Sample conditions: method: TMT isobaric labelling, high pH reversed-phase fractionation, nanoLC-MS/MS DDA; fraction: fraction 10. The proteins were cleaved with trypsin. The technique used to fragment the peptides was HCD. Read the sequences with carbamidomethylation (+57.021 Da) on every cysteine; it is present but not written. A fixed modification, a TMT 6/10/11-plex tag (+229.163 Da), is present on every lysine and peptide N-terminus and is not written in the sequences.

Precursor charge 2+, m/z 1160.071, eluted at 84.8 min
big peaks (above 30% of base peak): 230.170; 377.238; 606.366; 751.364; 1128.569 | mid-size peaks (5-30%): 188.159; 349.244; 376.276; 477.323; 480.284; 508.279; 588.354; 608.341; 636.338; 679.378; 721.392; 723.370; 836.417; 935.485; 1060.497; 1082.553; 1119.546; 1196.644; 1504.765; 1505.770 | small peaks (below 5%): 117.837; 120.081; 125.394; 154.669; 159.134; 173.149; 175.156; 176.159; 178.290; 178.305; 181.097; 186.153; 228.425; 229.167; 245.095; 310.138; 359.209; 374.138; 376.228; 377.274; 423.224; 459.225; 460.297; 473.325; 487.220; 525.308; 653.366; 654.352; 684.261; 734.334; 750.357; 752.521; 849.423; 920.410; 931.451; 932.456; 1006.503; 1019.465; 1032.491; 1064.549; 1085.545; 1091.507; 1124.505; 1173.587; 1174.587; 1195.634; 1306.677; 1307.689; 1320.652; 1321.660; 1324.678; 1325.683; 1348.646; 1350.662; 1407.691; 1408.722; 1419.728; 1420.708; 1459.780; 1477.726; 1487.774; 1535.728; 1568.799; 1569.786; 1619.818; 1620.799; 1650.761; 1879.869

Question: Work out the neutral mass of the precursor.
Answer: The m/z less the proton mass (1.00728), all multiplied by 2, is 2318.127 Da.

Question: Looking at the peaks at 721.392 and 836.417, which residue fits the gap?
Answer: Spacing 115.025 -> aspartate (D), residue mass 115.027.

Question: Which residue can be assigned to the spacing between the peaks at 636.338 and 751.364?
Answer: The difference is 115.026, which corresponds to aspartate (D), residue mass 115.027.

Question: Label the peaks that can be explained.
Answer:
| m/z | ion |
|---|---|
| 376.276 | y1 |
| 477.323 | y2 |
| 606.366 | y3 |
| 721.392 | y4 |
| 836.417 | y5 |
| 935.485 | y6 |
| 1082.553 | y7 |
| 1195.634 | y8 |
| 1324.678 | y9 |
| 377.238 | b1 |
| 508.279 | b2 |
| 636.338 | b3 |
| 751.364 | b4 |
| 1124.505 | b7 |
| 460.297 | y2-NH3 |
| 588.354 | y3-H2O |
| 1064.549 | y7-H2O |
| 1306.677 | y9-H2O |
| 1504.765 | y11-CH4SO |
| 734.334 | b4-NH3 |
| 931.451 | b6-CH4SO |
| 1060.497 | b7-CH4SO |
| 1173.587 | b8-CH4SO |
| 1320.652 | b9-CH4SO |
| 1879.869 | b14-CH4SO |
| 349.244 | a1 |
| 480.284 | a2 |
| 608.341 | a3 |
| 723.370 | a4 |
| 245.095 | internal PM[Oxidation] |
| 374.138 | internal PM[Oxidation]E |
| 487.220 | internal PM[Oxidation]EI |
| 120.081 | Imm-F |
| 230.170 | tag ion |
| 1174.587 | b8-CH4SO+i |
| 1196.644 | y8+i |
| 1307.689 | y9-H2O+i |
| 1325.683 | y9+i |
| 1505.770 | y11-CH4SO+i |

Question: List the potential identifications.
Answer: FMQDPM[Oxidation]EIFVDDETK
Chance of being right: 0.99
Close rivals: -

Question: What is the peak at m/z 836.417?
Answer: Ion: y5. m/z: 836.417. Corresponds to the last 5 residues (DDETK), charge 1+.

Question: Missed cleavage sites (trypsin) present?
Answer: None present.